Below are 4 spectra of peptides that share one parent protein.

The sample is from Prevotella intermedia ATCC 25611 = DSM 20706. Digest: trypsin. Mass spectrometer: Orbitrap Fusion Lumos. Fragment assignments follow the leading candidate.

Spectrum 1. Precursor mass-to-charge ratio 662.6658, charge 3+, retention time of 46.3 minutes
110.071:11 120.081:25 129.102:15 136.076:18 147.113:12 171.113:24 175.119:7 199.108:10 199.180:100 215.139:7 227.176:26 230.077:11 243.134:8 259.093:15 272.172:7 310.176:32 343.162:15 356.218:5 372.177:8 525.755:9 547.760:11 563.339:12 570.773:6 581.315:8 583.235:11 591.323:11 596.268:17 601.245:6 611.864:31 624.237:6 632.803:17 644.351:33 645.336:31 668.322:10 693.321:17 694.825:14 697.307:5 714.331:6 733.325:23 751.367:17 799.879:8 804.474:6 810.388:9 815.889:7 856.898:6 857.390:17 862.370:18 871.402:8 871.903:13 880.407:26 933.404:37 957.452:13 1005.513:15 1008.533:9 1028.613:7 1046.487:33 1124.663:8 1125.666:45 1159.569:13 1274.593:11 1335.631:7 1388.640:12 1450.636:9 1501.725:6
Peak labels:
imm(H) 110.071
y1-H2O 129.102
imm(Y) 136.076
y1 147.113
a2 199.180
internal IE-CO 215.139
b2 227.176
internal ND 230.077
internal IE 243.134
internal EE 259.093
y2 310.176
internal LND 343.162
b3 356.218
internal IEE 372.177
y5 596.268
y12^2 694.825
y6 733.325
y13^2 751.367
b7-NH3 810.388
y14^2 815.889
y7 862.370
y15-H2O^2 871.402
y15-NH3^2 871.903
y15^2 880.407
y8 933.404
y9 1046.487
y10 1159.569
y11 1274.593
y12 1388.640
y13 1501.725
Possible sequences:
#1 LIEELNDLLAEHGNDYK (confidence 99%)

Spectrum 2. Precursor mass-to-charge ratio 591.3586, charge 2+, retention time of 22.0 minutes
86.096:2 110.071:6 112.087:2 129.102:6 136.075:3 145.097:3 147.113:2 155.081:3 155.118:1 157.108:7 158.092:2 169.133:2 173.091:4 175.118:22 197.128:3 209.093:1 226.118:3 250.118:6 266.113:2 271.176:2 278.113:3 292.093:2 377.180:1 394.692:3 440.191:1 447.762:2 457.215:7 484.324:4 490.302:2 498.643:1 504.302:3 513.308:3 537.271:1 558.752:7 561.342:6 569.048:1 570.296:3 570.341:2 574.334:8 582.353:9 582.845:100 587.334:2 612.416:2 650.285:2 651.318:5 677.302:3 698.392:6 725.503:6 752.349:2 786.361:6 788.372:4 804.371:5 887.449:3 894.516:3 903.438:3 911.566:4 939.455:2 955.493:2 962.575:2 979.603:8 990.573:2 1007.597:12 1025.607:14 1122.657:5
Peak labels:
imm(L/I) 86.096
imm(R-NH3) 112.087
y1-H2O 157.108
y1-NH3 158.092
internal PV-CO 169.133
y1 175.118
internal PV 197.128
y2-NH3 271.176
b4-NH3 440.191
b8^2 447.762
b4 457.215
y4 484.324
b9^2 504.302
y9^2 513.308
b5 570.296
parent-H2O^2 582.353
parent-NH3^2 582.845
y5 612.416
b6 698.392
y6 725.503
b8 894.516
y8 911.566
a9 979.603
b9-NH3 990.573
b9 1007.597
y9 1025.607
Possible sequences:
#1 RNGELKPVIR (confidence 99%)

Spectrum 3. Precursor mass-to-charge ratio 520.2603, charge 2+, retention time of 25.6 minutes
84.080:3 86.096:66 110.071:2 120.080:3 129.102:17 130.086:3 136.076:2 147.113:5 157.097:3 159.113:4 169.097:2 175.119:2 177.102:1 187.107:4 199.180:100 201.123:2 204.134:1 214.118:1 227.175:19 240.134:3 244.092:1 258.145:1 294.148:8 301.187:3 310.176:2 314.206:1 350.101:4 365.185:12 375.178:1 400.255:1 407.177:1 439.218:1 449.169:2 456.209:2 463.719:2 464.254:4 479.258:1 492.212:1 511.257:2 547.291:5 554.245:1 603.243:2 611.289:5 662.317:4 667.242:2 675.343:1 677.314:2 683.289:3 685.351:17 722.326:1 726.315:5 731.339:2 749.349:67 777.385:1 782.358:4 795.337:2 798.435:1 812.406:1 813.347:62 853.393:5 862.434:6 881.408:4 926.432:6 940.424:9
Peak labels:
imm(K-NH3) 84.080
imm(L/I) 86.096
y1-H2O 129.102
y1-NH3 130.086
y1 147.113
a2 199.180
internal IS 201.123
b2 227.175
y2 294.148
y3-CH4SO 301.187
b3 314.206
internal SDM(ox) 350.101
y3 365.185
y7-CH4SO^2 375.178
y4-CH4SO 400.255
y7^2 407.177
internal SDM(ox)V 449.169
y8^2 463.719
y4 464.254
parent-H2O^2 511.257
y5-CH4SO 547.291
y5 611.289
y6-CH4SO 662.317
b6 675.343
y6 726.315
y7-CH4SO 749.349
y7-H2O 795.337
y7 813.347
y8-CH4SO 862.434
y8 926.432
Possible sequences:
#1 LISDM(ox)VAM(ox)K (confidence 99%)
Likely also present: VSAVEDYEK/2 at m/z 520.25, with b2 187.107, b3 258.145, y3 439.218, y4 554.245, y5 683.289, y6 782.358, y7 853.393, y8 940.424

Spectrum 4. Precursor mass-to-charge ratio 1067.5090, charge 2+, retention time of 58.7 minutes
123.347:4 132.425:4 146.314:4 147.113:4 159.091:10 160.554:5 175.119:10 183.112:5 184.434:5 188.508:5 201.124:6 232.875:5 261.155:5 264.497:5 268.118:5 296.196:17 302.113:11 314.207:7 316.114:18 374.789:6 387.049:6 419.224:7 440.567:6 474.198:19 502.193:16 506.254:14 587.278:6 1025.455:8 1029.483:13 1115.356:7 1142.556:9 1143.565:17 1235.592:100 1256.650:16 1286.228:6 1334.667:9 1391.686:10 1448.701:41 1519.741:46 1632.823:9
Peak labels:
imm(W) 159.091
y1 175.119
internal DW 302.113
b3 316.114
a4 474.198
b4 502.193
y8 1025.455
y10 1235.592
y11 1334.667
y12 1391.686
y13 1448.701
y14 1519.741
y15 1632.823
Possible sequences:
#1 AEDWIAGGVPITMMMNIER (confidence 99%)
Likely also present: VTLAYDDVLLSSSYVSGTNK/2 at m/z 1066.54, with y1 147.113, b2 201.124, y2 261.155, b3 314.207, y4 419.224, y5 506.254, y10 1029.483

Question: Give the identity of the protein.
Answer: Pyrophosphate--fructose 6-phosphate 1-phosphotransferase (pfp, A0A2M8TLD3).

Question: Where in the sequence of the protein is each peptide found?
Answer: LIEELNDLLAEHGNDYK (319-335), LISDMVAMK (389-397), AEDWIAGGVPITMMMNIER (464-482), RNGELKPVIR (483-492).

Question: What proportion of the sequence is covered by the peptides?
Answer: 55 of 552 residues, which is 10%.